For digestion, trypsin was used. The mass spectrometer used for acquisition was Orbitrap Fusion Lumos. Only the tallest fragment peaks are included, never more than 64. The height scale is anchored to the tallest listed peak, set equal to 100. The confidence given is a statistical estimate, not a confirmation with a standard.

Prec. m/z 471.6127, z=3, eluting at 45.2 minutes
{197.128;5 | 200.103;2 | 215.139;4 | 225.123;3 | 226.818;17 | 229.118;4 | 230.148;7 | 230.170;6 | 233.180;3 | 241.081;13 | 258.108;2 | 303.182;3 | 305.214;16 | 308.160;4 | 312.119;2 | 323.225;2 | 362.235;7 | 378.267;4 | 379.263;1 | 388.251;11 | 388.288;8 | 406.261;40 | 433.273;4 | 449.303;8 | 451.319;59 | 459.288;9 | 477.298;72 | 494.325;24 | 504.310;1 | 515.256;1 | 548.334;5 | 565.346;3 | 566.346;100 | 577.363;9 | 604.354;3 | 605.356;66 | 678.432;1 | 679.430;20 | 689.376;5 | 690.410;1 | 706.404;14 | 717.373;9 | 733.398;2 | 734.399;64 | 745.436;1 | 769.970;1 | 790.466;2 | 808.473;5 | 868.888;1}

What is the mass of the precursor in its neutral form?
The value is 1411.816 Da, the product of (m/z − 1.00728) and 3.

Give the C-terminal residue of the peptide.
K (lysine).

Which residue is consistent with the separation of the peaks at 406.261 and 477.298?
The gap is 71.037, which matches alanine (A), residue mass 71.037.

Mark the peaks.
451.319	y(1) +K[+304.2071]
566.346	y(2) +D
679.430	y(3) +L
808.473	y(4) +E
406.261	b(1) +[+304.2071]-T
477.298	b(2) +A
605.356	b(3) +Q
734.399	b(4) +E
548.334	y(2)-H2O
790.466	y(4)-H2O
459.288	b(2)-H2O
717.373	b(4)-NH3
378.267	a(1)
449.303	a(2)
577.363	a(3)
706.404	a(4)
200.103	internal-AQ
229.118	internal-LD
258.108	internal-QE
305.214	cleaved tag

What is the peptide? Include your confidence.
1. [+304.2071]-TAQELDK[+304.2071], probability 99%

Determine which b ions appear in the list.
b1, b2, b3 and b4.

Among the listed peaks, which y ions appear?
y1, y2, y3 and y4.